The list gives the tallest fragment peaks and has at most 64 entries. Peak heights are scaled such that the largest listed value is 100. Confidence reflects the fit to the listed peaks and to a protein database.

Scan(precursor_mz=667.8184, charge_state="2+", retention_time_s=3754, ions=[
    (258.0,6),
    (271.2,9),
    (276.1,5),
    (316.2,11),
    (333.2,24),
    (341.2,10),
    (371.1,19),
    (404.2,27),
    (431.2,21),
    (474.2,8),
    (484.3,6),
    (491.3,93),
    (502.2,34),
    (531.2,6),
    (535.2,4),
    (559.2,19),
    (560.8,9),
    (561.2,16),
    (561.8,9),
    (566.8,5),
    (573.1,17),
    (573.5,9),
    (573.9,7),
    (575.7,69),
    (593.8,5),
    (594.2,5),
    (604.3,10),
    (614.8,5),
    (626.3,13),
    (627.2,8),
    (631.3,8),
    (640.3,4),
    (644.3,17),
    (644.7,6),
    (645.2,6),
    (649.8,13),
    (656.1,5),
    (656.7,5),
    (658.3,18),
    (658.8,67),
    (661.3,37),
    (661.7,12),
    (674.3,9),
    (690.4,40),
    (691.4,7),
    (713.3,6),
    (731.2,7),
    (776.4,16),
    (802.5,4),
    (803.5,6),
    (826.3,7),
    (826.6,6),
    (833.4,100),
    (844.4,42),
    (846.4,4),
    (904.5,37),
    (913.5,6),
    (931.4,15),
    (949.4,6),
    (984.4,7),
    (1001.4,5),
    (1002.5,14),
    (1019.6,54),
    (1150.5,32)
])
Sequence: ALMDAGDGLSAGTR, probability 99%
Elemental formula: C53H91N17O21S
Precursor mass error: -5.5 ppm
Explained intensity: 71%
Backbone bonds with an ion: 11 of 13
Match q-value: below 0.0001
Source protein: MIR domain-containing protein (AB1Y20_000761, A0AB34K5R9)
Location: 1841-1854
Taxon: Prymnesium parvum
Observed mass: 1333.622 Da
Stretches of unproven order: A1-L2, T13-R14
Fragment matches: 276.1 (y2) | 333.2 (y3) | 404.2 (y4) | 491.3 (y5) | 604.3 (y6) | 661.3 (y7) | 776.4 (y8) | 833.4 (y9) | 904.5 (y10) | 1019.6 (y11) | 1150.5 (y12) | 575.7 (y12++) | 316.2 (b3) | 431.2 (b4) | 502.2 (b5) | 559.2 (b6) | 674.3 (b7) | 731.2 (b8) | 844.4 (b9) | 931.4 (b10) | 1002.5 (b11) | 644.3 (y7-NH3) | 1001.4 (y11-H2O) | 484.3 (b5-H2O) | 713.3 (b8-H2O) | 913.5 (b10-H2O) | 984.4 (b11-H2O) | 531.2 (a6) | 658.8 (precursor-H2O++)

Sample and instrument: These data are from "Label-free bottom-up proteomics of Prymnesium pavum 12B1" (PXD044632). The analysed material came from Prymnesium parvum. Sample details: strain: 12B1; material: lyophilized cell pellet; extract: tryptic peptides (urea/SDS lysate). The peptides come from proteins digested with trypsin. Mass spectrometer: Orbitrap Fusion. Fragmentation method: CID. Fragments were measured at unit resolution, so match them within 0.5 m/z.